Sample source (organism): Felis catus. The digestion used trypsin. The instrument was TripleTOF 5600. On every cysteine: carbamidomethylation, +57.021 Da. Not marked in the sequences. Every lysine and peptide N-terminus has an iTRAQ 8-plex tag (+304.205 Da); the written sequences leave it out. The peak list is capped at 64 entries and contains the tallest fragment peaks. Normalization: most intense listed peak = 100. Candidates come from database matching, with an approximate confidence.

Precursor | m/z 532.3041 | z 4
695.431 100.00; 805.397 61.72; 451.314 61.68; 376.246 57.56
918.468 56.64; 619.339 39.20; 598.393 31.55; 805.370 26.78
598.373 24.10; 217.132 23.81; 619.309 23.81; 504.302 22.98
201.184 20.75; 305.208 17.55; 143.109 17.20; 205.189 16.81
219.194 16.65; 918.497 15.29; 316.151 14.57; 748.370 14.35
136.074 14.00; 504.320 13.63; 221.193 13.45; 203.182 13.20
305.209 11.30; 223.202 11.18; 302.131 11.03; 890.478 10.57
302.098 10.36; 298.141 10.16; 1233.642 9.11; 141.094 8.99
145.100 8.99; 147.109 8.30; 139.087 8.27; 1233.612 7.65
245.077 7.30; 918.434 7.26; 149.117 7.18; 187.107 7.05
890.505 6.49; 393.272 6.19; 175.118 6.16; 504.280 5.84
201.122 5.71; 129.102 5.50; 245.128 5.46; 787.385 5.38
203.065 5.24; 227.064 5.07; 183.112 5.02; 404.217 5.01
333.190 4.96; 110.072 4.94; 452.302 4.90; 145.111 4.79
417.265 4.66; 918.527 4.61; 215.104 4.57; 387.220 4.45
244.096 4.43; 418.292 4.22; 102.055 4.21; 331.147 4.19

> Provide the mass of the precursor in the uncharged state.
2125.187 Da. Working: subtract the proton mass 1.00728 from the m/z, then multiply by 4.

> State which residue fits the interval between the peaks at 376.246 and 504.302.
The residue mass of glutamine (Q) is 128.059, which matches the gap of 128.056.

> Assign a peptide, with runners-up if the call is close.
AQDEGLLSDVVPFK
How sure: near certain

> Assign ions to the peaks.
102.055: E immonium, 183.112: internal-LS-H2O, 201.122: internal-LS, 203.065: internal-SD, 217.132: internal-PF-CO, 227.064: internal-DE-H2O, 245.077: internal-DE, 245.128: internal-PF, 302.098: internal-DEG, 302.131: internal-SDV, 305.209: tag ion, 376.246: b1, 451.314: y1, 504.302: b2, 598.373: y2, 619.339: b3, 695.431: y3, 748.370: b4, 787.385: b5-H2O, 805.397: b5, 890.478: a6, 918.468: b6, 1233.612: b9

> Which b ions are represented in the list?
b1, b2, b3, b4, b5, b6 and b9.

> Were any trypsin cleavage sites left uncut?
None present.

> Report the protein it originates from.
Trifunctional enzyme subunit beta, mitochondrial (HADHB, A0ABI7XL76), residues 290 to 303.